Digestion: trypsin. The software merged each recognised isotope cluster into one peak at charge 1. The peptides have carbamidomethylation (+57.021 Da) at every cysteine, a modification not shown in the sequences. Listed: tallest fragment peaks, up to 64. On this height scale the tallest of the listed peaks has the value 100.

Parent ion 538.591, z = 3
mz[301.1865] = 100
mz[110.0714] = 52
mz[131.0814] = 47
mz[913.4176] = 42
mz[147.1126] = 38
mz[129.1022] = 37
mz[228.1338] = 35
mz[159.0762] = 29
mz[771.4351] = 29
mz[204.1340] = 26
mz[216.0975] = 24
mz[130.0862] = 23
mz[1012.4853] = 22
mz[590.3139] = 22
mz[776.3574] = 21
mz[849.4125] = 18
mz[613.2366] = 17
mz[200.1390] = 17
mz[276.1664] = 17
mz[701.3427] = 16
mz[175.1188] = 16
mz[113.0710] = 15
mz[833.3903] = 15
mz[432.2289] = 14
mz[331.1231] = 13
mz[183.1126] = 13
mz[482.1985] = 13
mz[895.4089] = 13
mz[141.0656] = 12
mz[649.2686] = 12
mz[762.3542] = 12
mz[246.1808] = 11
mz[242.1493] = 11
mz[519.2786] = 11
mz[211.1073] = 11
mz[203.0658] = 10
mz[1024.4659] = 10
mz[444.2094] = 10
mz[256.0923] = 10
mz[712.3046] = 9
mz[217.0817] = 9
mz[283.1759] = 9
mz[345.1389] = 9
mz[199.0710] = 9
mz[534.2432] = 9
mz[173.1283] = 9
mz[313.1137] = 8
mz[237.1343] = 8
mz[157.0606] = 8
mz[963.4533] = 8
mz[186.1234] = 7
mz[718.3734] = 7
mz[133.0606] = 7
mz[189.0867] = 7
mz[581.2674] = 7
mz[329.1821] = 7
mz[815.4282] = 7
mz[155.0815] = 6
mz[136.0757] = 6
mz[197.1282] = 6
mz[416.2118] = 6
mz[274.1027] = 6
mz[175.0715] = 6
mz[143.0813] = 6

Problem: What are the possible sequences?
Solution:
1. ASDTNIVHSQEMPGK | confident

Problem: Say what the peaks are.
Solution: 110.07 [imm. H], 129.10 [y1-H2O], 130.09 [y1-NH3], 131.08 [a2], 141.07 [b2-H2O], 147.11 [y1], 155.08 [internal PG], 159.08 [b2], 175.07 [internal SD-CO], 186.12 [y2-H2O], 189.09 [internal DT-CO], 199.07 [internal DT-H2O], 200.14 [internal NI-CO], 203.07 [internal SD], 204.13 [y2], 216.10 [internal TN], 217.08 [internal DT], 228.13 [internal NI], 237.13 [internal VH], 256.09 [b3-H2O], 274.10 [b3], 283.18 [y3-H2O], 301.19 [y3], 313.11 [internal DTN-H2O], 329.18 [internal TNI], 331.12 [internal DTN], 345.14 [internal SQE], 432.23 [y4], 444.21 [internal DTNI], 482.20 [internal HSQE], 701.34 [b7], 776.36 [y7], 895.41 [y8-H2O], 913.42 [y8], 1012.49 [y9]

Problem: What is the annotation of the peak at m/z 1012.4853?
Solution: For m/z 1012.4853, the assignment is y9: the last 9 residues (VHSQEMPGK), charge 1+.

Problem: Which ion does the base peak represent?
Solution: You are looking at y3 at m/z 301.1865, which corresponds to the last 3 residues (PGK), charge 1+.